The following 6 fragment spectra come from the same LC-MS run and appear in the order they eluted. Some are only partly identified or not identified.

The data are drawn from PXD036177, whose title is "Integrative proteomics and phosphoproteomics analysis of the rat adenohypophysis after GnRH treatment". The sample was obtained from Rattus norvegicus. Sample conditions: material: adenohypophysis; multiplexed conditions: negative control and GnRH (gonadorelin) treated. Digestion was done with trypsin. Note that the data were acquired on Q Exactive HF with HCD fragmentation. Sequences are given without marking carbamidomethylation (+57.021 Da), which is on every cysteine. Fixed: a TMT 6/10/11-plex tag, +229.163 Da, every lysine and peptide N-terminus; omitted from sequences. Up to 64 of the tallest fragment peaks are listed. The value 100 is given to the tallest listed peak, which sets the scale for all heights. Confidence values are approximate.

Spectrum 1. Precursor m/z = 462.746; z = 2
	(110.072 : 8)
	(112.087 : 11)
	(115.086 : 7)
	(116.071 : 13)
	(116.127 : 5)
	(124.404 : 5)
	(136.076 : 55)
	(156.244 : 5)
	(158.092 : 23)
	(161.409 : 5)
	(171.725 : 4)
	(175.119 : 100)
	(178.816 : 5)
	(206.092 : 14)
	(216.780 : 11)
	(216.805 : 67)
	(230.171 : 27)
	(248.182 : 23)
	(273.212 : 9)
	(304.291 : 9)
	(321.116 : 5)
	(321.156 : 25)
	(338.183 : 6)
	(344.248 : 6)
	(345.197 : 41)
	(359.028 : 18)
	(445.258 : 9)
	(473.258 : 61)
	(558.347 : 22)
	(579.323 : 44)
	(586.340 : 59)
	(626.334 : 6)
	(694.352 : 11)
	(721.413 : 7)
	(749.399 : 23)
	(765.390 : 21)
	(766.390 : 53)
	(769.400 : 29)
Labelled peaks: none made
Possible identities: no confident match

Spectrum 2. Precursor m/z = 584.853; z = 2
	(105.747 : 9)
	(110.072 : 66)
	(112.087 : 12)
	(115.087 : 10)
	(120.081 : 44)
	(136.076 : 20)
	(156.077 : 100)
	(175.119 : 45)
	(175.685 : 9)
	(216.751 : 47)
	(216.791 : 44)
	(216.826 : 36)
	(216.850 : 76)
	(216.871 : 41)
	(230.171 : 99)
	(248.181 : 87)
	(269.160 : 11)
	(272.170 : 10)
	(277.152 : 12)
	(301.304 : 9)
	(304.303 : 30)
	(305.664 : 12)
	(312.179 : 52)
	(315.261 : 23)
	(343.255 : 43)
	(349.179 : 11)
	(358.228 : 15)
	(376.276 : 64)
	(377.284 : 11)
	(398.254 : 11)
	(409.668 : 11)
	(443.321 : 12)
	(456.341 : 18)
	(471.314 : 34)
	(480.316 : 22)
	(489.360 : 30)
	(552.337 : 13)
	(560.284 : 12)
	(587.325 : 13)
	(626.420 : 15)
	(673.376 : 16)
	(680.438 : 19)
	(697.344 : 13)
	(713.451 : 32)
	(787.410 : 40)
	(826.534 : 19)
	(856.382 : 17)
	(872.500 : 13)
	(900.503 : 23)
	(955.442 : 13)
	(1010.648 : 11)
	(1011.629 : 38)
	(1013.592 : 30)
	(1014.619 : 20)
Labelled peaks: none made
Possible identities: no peptide assigned

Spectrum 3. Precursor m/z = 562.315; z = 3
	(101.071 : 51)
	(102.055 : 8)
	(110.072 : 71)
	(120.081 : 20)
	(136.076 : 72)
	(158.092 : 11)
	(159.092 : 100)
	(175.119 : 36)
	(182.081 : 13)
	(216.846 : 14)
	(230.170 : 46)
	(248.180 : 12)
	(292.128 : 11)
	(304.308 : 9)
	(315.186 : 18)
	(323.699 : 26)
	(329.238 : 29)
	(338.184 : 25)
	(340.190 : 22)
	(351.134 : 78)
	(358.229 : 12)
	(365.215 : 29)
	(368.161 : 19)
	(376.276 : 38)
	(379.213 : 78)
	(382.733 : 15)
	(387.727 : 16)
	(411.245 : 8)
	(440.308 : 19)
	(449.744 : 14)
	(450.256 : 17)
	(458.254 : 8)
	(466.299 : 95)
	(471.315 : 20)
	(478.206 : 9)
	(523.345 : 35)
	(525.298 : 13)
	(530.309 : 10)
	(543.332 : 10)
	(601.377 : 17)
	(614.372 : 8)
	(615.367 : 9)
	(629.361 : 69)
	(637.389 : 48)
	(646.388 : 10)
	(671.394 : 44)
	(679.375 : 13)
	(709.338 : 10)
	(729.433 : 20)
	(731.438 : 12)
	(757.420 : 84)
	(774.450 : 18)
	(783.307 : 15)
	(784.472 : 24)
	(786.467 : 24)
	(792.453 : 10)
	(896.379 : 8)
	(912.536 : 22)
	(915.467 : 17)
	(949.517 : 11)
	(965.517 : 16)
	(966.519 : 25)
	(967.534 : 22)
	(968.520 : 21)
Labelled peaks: none made
Possible identities: unidentified
Some peaks fit a peptide that may have been co-isolated: DVVAGIQHNFK [z=3] - 376.276 [y_1+], 523.345 [y_2+], 543.332 [b_3+], 614.372 [b_4+], 637.389 [y_3+], 671.394 [b_5+], 774.450 [y_4+], 784.472 [b_6+], 912.536 [b_7+]

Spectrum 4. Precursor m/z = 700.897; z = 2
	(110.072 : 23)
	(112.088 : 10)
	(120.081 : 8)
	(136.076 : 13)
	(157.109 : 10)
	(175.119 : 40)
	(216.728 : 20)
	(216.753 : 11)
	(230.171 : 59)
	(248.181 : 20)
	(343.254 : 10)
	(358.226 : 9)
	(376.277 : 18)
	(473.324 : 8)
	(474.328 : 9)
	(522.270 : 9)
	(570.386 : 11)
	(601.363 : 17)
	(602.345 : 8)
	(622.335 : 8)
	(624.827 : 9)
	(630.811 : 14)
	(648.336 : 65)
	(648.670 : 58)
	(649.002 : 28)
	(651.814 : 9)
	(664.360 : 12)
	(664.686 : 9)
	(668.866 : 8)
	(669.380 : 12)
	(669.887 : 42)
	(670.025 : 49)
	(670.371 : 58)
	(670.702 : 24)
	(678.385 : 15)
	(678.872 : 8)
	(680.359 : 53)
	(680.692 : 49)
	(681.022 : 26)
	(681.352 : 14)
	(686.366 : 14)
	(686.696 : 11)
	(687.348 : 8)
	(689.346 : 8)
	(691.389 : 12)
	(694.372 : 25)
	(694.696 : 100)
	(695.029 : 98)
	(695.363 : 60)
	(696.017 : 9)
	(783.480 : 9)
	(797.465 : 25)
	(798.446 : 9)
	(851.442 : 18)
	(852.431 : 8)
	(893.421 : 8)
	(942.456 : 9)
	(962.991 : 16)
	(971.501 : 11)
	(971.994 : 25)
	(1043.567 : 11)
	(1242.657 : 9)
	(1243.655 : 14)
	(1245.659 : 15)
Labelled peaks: none made
Possible identities: no confident match

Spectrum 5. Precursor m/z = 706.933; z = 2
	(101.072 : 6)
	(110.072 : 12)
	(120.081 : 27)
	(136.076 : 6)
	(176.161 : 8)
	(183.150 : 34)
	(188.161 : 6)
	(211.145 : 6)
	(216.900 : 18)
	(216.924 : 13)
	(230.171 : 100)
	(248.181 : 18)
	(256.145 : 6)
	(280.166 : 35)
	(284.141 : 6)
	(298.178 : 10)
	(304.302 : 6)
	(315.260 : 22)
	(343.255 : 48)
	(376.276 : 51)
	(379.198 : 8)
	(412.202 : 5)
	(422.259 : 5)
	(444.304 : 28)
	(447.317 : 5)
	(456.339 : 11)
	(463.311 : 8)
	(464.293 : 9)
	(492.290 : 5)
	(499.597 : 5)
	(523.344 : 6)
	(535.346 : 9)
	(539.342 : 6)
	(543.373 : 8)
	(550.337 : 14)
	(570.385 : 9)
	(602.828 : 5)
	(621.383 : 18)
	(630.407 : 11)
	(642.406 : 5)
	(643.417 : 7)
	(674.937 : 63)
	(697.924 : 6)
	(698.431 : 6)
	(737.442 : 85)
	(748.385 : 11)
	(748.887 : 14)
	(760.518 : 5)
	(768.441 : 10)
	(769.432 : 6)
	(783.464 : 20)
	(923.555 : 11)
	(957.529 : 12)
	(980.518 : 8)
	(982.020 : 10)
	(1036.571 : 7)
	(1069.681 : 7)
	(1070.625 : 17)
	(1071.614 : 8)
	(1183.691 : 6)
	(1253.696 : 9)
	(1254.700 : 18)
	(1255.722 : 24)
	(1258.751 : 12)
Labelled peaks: 376.276 [y_1+], 783.464 [y_4+], 957.529 [y_6+], 343.255 [b_1+], 456.339 [b_2+], 543.373 [b_3+], 630.407 [b_4+], 315.260 [a_1+], 697.924 [prec-H2O++], 136.076 [immonium Y], 230.171 [cleaved tag], 698.431 [prec-H2O++ 13C]
Possible identities:
  ILSSYMLK (0.65)

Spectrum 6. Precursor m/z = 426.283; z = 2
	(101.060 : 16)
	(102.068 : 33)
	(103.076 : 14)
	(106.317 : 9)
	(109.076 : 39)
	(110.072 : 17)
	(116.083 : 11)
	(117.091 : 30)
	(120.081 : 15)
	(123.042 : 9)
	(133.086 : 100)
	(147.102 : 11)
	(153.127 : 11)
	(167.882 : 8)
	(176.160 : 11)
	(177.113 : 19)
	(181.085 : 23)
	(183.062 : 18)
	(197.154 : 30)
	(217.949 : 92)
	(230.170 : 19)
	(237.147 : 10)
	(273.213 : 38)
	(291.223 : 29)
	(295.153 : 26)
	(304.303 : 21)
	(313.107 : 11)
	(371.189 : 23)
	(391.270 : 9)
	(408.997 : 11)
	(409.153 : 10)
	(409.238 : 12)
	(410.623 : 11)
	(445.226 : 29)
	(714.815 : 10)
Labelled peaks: none made
Possible identities: no peptide assigned